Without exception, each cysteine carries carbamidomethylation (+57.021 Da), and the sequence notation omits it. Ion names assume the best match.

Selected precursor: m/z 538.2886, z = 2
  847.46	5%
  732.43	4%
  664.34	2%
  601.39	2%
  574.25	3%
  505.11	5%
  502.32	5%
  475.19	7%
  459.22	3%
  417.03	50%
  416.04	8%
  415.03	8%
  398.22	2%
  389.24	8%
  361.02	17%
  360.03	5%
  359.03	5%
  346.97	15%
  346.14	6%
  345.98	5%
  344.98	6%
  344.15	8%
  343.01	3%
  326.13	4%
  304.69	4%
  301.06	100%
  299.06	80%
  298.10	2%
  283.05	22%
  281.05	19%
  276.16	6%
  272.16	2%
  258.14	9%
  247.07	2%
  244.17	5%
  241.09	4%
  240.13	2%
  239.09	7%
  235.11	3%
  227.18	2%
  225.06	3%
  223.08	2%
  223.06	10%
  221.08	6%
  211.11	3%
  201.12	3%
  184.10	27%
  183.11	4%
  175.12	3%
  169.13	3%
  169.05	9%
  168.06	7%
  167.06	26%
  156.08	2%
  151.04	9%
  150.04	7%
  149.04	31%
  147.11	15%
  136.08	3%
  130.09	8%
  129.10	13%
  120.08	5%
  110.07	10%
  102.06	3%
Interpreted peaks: y1 +K at 147.11; y2 +E at 276.16; y3 +L at 389.24; y4 +I at 502.32; y5 +V at 601.39; y6 +M at 732.43; y7 +D at 847.46; b2 +K[+100.0160]D at 344.15; b3 +M at 475.19; b4 +V at 574.25; y1-H2O at 129.10; y1-NH3 at 130.09; y2-H2O at 258.14; b2-H2O at 326.13; a1 at 201.12; immonium E at 102.06
Suggested sequence: K[+100.0160]DMVILEK
Match confidence: fairly confident, 90%
Theoretical neutral mass: 1074.5631 Da
Precursor mass error: -0.4 ppm
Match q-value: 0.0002
Precursor neutral mass: 1074.563 Da

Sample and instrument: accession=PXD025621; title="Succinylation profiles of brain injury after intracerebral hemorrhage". Source species: Mus musculus. Conditions of this sample: strain: C57BL/6; material: brain tissue; treatment: sham (saline injection); time: 3 days after surgery; extract: succinyllysine-enriched peptides. The peptides result from digestion with trypsin. Spectra from Q Exactive HF, fragmentation method HCD.